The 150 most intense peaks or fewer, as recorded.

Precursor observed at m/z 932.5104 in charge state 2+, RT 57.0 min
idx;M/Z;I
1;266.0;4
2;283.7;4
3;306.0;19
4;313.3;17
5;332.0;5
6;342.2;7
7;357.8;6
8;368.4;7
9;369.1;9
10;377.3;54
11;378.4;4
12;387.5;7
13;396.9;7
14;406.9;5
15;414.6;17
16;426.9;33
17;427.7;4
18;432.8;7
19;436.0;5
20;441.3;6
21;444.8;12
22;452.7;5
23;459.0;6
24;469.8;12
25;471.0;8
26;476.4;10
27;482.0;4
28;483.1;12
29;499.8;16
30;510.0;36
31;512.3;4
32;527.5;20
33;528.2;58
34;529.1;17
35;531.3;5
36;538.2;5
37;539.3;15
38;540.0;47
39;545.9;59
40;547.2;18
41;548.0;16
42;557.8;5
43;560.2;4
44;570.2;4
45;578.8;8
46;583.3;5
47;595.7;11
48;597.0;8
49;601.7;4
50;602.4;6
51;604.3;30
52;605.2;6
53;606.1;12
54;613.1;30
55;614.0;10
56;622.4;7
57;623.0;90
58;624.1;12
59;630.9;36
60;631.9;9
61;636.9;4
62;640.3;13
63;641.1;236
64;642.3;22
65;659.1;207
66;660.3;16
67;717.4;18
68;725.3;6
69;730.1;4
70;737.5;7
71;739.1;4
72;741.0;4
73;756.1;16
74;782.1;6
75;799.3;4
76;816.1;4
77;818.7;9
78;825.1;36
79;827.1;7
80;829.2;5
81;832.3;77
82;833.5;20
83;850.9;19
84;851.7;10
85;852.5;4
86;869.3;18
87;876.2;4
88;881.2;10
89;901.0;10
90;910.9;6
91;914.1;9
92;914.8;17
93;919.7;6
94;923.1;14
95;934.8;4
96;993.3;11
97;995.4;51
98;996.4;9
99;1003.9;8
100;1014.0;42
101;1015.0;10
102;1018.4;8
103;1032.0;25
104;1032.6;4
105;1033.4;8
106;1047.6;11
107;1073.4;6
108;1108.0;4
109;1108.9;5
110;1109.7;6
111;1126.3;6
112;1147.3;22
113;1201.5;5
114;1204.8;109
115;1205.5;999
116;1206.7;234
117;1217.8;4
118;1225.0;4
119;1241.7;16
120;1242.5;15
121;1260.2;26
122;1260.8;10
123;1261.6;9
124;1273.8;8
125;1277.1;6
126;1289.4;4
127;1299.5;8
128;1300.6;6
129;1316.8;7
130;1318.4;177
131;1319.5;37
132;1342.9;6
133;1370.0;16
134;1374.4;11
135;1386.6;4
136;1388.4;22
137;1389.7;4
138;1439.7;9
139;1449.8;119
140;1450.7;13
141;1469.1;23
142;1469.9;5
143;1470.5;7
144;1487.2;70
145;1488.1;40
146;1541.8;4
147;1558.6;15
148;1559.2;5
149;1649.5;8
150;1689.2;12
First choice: LTSIMLPLYDIGAVAMR (very high, 99%)
PTMs: none
Chemical formula: C84H142N20O23S2
Monoisotopic mass: 1862.9998 Da
Precursor mass error: +3.4 ppm
Taxon: Trichococcus patagoniensis
Identified fragments:
y11	1205.5
b6-18	641.1
y11+i	1206.7
b6	659.1
y12	1318.4
y13	1449.8
y8	832.3
b5-18	528.2
y3	377.3
y9	995.4
y12+i	1319.5
y6	604.3
b6-18+i	642.3
b10	1147.3
b5-18+i	529.1
b6+i	660.3
y13+i	1450.7
y9+i	996.4
y6+i	605.2
y3+i	378.4

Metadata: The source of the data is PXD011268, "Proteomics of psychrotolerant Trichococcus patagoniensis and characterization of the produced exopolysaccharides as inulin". Source species: Trichococcus patagoniensis. Cells lysed by French press; 40 µg protein run briefly on SDS gel, Coomassie stained, reduced and carbamidomethylated, cut into 4 slices, in-gel trypsin digestion; nanoLC–LTQ-Orbitrap XL MS/MS. Experimental condition: strain: DSM 18806T; material: cells; treatment: growth at 30 °C; extract: French press lysate, in-gel tryptic digest; fraction: gel slice c. Proteins were subjected to digestion with trypsin. Fragmentation by CID. Fragment tolerance: 0.5 m/z.